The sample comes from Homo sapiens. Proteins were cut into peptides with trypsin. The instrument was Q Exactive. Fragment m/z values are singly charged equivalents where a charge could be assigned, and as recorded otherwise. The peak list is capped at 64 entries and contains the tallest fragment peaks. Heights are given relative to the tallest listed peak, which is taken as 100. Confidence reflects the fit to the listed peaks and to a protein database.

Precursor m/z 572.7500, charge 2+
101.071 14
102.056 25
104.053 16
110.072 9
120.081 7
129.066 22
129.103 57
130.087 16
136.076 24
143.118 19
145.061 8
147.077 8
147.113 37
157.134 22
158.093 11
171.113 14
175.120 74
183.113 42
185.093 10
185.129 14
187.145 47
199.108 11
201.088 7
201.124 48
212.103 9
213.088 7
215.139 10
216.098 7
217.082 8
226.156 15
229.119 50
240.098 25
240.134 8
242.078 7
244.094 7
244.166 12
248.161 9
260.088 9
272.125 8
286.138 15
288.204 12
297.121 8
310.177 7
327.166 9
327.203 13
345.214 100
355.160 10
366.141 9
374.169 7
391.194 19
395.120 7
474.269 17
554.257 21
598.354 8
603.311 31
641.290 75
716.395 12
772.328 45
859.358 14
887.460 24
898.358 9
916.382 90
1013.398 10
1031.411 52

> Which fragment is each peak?
y1 +R at 175.120 | y3 +SE at 391.194 | y4 +Y at 554.257 | y5 +S at 641.290 | y6 +M at 772.328 | y7 +S at 859.358 | y8 +G at 916.382 | y9 +D at 1031.411 | b2 +LD at 229.119 | b3 +G at 286.138 | y1-NH3 at 158.093 | y3-NH3 at 374.169 | y9-H2O at 1013.398 | b4-H2O at 355.160 | a2 at 201.124 | int. GS at 145.061 | int. SE at 217.082 | int. DGS-H2O at 242.078 | int. DGS at 260.088 | E immonium at 102.056 | M immonium at 104.053 | Y immonium at 136.076

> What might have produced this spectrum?
LDGSMSYSER (0.99)

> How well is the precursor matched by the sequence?
Taking 572.7506 as the calculated m/z, the error equals -1.0 ppm.

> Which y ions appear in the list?
y1, y3, y4, y5, y6, y7, y8 and y9.